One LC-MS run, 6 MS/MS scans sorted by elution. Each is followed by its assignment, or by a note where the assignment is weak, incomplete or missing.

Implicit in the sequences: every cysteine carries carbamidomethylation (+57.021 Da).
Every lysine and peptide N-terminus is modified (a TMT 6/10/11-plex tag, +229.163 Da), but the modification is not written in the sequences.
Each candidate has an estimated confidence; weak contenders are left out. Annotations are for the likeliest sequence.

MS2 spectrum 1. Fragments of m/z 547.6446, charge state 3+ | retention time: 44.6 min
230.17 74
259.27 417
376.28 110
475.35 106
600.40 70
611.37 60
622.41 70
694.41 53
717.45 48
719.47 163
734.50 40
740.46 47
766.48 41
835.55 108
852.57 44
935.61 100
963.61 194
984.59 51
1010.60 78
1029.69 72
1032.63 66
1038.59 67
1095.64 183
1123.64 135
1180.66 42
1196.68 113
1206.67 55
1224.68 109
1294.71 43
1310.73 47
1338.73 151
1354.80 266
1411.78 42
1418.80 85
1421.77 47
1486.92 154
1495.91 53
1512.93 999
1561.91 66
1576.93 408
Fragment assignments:
ion	m/z
y(1) +K	376.28
y(2) +V	475.35
y(3) +F	622.41
y(4) +P	719.47
b(3)-NH3	611.37
a(3)	600.40
tag ion	230.17
Call: LREM[Oxidation]M[Oxidation]PFVK (prob. 0.90)
Theoretical neutral mass: 1639.9196 Da
Mass error: -4.6 ppm
Precursor neutral mass: 1639.912 Da

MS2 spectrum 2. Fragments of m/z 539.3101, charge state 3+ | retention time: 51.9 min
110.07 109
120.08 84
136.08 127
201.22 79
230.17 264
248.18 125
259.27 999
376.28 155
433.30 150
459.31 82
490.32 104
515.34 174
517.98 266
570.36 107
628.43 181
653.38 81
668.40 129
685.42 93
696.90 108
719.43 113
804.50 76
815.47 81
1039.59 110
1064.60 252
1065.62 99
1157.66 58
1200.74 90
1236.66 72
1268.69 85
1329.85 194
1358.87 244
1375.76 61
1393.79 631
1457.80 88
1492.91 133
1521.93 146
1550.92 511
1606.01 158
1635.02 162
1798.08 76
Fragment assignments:
ion	m/z
y(1) +K	376.28
y(2) +N	490.32
y(3) +Y	653.38
b(3) +VSV	515.34
b(4) +I	628.43
parent-CH4SO³⁺	517.98
imm(Y)	136.08
tag ion	230.17
Call: VSVIM[Oxidation]TSYNK (prob. 0.90)
Theoretical neutral mass: 1614.9057 Da
Mass error: +1.7 ppm
Precursor neutral mass: 1614.908 Da

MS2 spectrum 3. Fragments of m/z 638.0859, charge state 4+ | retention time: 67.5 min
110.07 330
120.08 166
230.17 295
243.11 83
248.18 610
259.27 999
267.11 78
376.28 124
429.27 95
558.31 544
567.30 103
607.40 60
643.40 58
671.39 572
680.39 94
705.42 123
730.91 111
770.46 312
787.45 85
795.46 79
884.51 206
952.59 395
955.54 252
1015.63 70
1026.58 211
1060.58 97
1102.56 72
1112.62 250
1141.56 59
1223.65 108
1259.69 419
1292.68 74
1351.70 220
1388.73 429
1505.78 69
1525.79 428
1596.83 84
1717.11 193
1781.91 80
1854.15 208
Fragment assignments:
ion	m/z
y(10)	1102.56
b(3) +AEH	567.30
b(4) +L	680.39
imm(H)	110.07
imm(F)	120.08
tag ion	230.17
Call: AEHLLHEYQPGAFFLASPHR (prob. 0.60)
Precursor neutral mass: 2548.314 Da

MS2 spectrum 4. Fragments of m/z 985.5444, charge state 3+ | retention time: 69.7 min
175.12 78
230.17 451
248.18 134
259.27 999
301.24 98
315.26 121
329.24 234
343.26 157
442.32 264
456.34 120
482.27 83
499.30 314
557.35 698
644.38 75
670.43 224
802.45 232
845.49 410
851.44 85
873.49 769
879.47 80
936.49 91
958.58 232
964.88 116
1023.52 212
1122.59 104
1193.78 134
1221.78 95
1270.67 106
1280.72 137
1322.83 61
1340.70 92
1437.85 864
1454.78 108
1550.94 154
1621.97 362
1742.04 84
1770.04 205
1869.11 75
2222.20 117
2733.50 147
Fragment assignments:
ion	m/z
y(1) +R	175.12
y(4) +PIN	499.30
b(1) +L	343.26
b(2) +L	456.34
b(4) +VD	670.43
b(7) +KGH	1221.78
b(8) +T	1322.83
b(9) +D	1437.85
b(10) +I	1550.94
b(11) +A	1621.97
y(4)-NH3	482.27
y(8)-CH4SO	879.47
y(9)-CH4SO	936.49
y(10)-CH4SO	1023.52
y(11)-CH4SO	1122.59
y(13)-CH4SO	1340.70
a(1)	315.26
a(7)	1193.78
tag ion	230.17
Call: LLVDKGHTDIAFVSGPM[Oxidation]AEPINR (prob. 0.90)
Theoretical neutral mass: 2953.6101 Da
Mass error: +0.4 ppm
Precursor neutral mass: 2953.611 Da

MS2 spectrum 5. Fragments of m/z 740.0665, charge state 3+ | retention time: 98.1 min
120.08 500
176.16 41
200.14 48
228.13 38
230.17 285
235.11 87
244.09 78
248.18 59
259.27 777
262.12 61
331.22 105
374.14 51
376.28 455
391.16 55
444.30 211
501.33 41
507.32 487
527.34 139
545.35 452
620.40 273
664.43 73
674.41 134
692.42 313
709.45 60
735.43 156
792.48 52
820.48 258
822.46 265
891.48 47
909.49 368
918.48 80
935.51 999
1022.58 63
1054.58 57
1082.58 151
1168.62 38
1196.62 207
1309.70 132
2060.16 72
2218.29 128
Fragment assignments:
ion	m/z
y(1) +K	376.28
y(2) +M	507.32
y(3) +L	620.40
y(4) +D	735.43
y(5) +S	822.46
y(6) +S	909.49
y(7) +L	1022.58
b(1) +T	331.22
b(2) +I	444.30
b(3) +T	545.35
b(4) +F	692.42
b(5) +Q	820.48
b(6) +D	935.51
b(7) +F	1082.58
b(8) +N	1196.62
b(9) +L	1309.70
y(6)-H2O	891.48
b(3)-H2O	527.34
b(4)-H2O	674.41
b(6)-NH3	918.48
a(4)	664.43
a(5)	792.48
a(7)	1054.58
a(8)	1168.62
internal NL-CO	200.14
internal NL	228.13
internal QD	244.09
internal FN	262.12
internal FQD	391.16
imm(F)	120.08
tag ion	230.17
Call: TITFQDFNLSSDLMK (prob. 0.99)
Theoretical neutral mass: 2217.1757 Da
Mass error: +0.9 ppm
Precursor neutral mass: 2217.178 Da

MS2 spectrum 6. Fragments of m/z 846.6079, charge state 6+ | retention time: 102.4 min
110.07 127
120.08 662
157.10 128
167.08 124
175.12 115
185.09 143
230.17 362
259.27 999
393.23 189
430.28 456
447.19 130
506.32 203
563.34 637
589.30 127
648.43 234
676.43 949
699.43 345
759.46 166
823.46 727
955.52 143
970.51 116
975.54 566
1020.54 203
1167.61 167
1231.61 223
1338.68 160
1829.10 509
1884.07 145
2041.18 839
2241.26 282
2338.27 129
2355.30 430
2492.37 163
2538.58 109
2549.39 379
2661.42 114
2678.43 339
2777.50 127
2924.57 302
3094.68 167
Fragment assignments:
ion	m/z
y(1) +R	175.12
y(4) +AIA	430.28
y(12)	1829.10
y(14) +PD	2041.18
y(16) +AE	2241.26
y(17) +N	2355.30
y(18) +H	2492.37
y(19) +G	2549.39
y(20) +E	2678.43
y(21) +V	2777.50
y(22) +F	2924.57
y(22)³⁺	975.54
y(24) +GI	3094.68
b(1) +Y	393.23
b(2) +I	506.32
b(3) +G	563.34
b(4) +I	676.43
b(5) +M[Oxidation]	823.46
b(6) +M[Oxidation]	970.51
b(8) +NF	1231.61
y(17)-NH3	2338.27
y(20)-NH3	2661.42
b(5)-CH4SO	759.46
b(7)-CH4SO	1020.54
b(8)-CH4SO	1167.61
a(4)	648.43
internal GV	157.10
internal PS-H2O	167.08
internal PS	185.09
internal PSFD	447.19
imm(H)	110.07
imm(F)	120.08
tag ion	230.17
Call: YIGIM[Oxidation]M[Oxidation]NFFGVPSFDGIFVEGHNAEPDKAQQIKEDAIAR (prob. 0.99)
Theoretical neutral mass: 5073.5977 Da
Mass error: +1.2 ppm
Precursor neutral mass: 5073.604 Da

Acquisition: Sample organism: Bacillus subtilis PY79. Sample details: strain: PY79; material: mature spores; extract: high pH reversed-phase peptide fraction; fraction: 6. Proteins were cut into peptides with trypsin. Recorded on Orbitrap Fusion.